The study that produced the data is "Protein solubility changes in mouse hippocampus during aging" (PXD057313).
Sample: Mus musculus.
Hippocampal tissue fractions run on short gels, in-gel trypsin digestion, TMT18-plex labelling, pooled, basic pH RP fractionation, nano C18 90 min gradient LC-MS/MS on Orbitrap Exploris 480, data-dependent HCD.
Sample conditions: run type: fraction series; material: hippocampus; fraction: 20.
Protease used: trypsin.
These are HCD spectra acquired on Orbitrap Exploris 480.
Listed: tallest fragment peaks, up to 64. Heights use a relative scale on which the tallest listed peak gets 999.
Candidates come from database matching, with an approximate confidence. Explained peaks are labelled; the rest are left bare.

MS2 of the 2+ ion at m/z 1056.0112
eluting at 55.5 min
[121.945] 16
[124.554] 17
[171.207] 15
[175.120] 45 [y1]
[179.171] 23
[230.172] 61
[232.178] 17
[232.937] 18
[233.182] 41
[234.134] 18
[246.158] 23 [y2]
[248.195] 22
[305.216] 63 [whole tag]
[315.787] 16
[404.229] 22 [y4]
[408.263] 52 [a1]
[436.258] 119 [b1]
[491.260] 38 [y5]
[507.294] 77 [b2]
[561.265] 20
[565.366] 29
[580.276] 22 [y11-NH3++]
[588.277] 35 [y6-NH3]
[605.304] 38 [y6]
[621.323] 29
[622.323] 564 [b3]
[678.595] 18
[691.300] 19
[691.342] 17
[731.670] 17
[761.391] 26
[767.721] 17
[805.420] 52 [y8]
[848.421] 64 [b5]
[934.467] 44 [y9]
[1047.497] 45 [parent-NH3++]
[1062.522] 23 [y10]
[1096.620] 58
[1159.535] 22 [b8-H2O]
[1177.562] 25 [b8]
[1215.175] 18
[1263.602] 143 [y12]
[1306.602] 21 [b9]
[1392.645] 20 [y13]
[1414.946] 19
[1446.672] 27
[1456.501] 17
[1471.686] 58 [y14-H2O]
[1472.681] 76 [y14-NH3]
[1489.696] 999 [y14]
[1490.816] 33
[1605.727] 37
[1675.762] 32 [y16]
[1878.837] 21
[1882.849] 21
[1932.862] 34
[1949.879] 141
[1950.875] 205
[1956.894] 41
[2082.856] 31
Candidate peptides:
  (tmtpro)-MADPESNQETVNSSAAR | 99%
Modifications: a TMTpro tag on the N-terminus | Calculated monoisotopic mass: 2109.9922 Da | Explained intensity: 70% | From protein: E3 ubiquitin-protein ligase TRIP12 (Trip12, G5E870) | Protein positions: 356-372 | Species: Mus musculus | Neutral mass: 2110.008 Da